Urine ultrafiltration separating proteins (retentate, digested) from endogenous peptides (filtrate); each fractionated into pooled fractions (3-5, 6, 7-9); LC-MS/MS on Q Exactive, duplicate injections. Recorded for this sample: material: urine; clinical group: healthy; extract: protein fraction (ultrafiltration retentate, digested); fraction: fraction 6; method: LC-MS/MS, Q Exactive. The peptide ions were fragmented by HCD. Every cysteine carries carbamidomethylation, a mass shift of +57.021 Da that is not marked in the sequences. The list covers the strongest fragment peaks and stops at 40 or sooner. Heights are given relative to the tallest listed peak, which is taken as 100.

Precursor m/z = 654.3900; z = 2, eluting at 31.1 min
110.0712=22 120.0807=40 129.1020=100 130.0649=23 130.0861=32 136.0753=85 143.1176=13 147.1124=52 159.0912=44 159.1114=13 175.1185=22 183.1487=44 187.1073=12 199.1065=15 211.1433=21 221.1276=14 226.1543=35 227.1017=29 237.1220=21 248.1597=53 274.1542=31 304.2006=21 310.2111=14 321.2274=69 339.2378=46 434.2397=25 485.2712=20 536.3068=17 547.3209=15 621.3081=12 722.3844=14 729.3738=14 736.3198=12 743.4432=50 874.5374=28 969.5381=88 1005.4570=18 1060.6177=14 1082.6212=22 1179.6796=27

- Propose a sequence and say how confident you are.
  KPLPEPVLWTK
Estimated probability: 99%

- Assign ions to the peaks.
  y1-H2O 129.1020; y1-NH3 130.0861; y1 147.1124; imm(W) 159.0912; internal PL-CO 183.1487; internal PE-CO 199.1065; internal PL 211.1433; b2 226.1543; internal PE 227.1017; y2 248.1597; internal PVL 310.2111; b3-H2O 321.2274; b3 339.2378; y3 434.2397; y8++ 485.2712; internal PEPVL 536.3068; y4 547.3209; internal PEPVLW 722.3844; y6 743.4432; b8 874.5374; y8 969.5381; b9 1060.6177; y9 1082.6212; y10 1179.6796